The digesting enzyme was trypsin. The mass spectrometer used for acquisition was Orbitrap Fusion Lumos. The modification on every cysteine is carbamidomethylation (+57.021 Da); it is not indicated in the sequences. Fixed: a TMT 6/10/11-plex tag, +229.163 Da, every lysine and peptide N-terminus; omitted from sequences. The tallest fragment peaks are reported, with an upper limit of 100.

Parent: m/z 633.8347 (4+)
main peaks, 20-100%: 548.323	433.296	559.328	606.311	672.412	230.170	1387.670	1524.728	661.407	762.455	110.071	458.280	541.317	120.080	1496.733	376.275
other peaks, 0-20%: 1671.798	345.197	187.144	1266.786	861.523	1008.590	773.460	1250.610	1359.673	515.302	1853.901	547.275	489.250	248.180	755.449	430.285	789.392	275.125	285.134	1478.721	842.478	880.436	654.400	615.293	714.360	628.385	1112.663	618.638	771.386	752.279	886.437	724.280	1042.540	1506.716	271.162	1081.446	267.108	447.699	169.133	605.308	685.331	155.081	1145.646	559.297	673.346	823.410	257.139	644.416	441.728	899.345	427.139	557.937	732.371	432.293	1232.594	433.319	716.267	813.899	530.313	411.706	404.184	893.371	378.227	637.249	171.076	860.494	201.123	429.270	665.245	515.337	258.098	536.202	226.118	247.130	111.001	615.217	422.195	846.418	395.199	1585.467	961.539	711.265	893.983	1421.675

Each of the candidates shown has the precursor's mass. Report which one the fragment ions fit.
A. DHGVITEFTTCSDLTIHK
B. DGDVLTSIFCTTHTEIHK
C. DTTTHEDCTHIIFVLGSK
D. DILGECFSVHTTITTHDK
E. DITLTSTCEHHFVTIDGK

E
Totals of matched b and y ions: 3 for A, 4 for B, 3 for C, 7 for D and 21 for E.

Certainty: 99%
Peak assignments:
| m/z | ion |
|---|---|
| 110.071 | imm. H |
| 120.080 | imm. F |
| 201.123 | internal-VT |
| 230.170 | whole tag |
| 247.130 | internal-HH-CO |
| 257.139 | internal-HF-CO |
| 267.108 | internal-EH |
| 275.125 | internal-HH |
| 285.134 | internal-HF |
| 345.197 | b(1) |
| 376.275 | y(1) |
| 422.195 | internal-HHF |
| 427.139 | internal-CEH |
| 429.270 | internal-ITLT |
| 430.285 | a(2) |
| 433.296 | y(2) |
| 458.280 | b(2) |
| 530.313 | y(3)-H2O |
| 541.317 | b(3)-H2O |
| 548.323 | y(3) |
| 557.937 | b(12)(3+) |
| 559.328 | b(3) |
| 644.416 | a(4) |
| 654.400 | b(4)-H2O |
| 661.407 | y(4) |
| 672.412 | b(4) |
| 685.331 | b(10)-H2O(2+) |
| 755.449 | b(5)-H2O |
| 762.455 | y(5) |
| 773.460 | b(5) |
| 842.478 | b(6)-H2O |
| 860.494 | b(6) |
| 861.523 | y(6) |
| 880.436 | y(13)(2+) |
| 961.539 | b(7) |
| 1008.590 | y(7) |
| 1145.646 | y(8) |
| 1232.594 | b(9)-H2O |
| 1250.610 | b(9) |
| 1359.673 | a(10) |
| 1387.670 | b(10) |
| 1496.733 | a(11) |
| 1506.716 | b(11)-H2O |
| 1524.728 | b(11) |
| 1671.798 | b(12) |
| 1853.901 | b(14)-H2O |